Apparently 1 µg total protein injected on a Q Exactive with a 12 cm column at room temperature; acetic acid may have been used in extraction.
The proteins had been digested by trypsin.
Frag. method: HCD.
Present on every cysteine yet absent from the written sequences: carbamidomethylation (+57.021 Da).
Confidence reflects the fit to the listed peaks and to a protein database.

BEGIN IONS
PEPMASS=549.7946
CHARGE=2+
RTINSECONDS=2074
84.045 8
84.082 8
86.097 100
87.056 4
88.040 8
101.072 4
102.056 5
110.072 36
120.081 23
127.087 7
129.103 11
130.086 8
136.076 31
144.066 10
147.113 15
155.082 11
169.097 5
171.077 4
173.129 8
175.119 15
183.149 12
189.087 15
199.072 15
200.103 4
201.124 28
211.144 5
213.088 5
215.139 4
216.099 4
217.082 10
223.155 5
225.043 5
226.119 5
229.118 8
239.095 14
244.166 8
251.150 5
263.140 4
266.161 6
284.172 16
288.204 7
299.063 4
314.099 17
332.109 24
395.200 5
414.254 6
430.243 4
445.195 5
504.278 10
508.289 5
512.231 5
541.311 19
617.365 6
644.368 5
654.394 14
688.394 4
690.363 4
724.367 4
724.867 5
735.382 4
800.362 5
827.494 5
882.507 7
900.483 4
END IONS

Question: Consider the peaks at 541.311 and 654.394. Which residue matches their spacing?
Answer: Subtraction gives 113.083, which matches the residue mass of leucine or isoleucine (L/I) (113.084).

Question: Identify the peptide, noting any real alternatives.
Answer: {"DTDLLGSIHK": 0.99}

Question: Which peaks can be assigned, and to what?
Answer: 84.082 is immonium K-NH3; 86.097 is immonium L/I; 88.040 is a1+; 110.072 is immonium H; 129.103 is y1-H2O+; 130.086 is y1-NH3+; 147.113 is y1+; 173.129 is internal-SI-CO; 189.087 is a2+; 199.072 is b2-H2O+; 201.124 is internal-SI; 217.082 is b2+; 223.155 is internal-IH-CO; 229.118 is internal-DL; 251.150 is internal-IH; 266.161 is y2-H2O+; 284.172 is y2+; 314.099 is b3-H2O+; 332.109 is b3+; 445.195 is b4+; 541.311 is y5+; 654.394 is y6+; 882.507 is y8+

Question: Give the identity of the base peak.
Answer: m/z 86.097 is identified as immonium L/I, representing the immonium ion of leucine or isoleucine.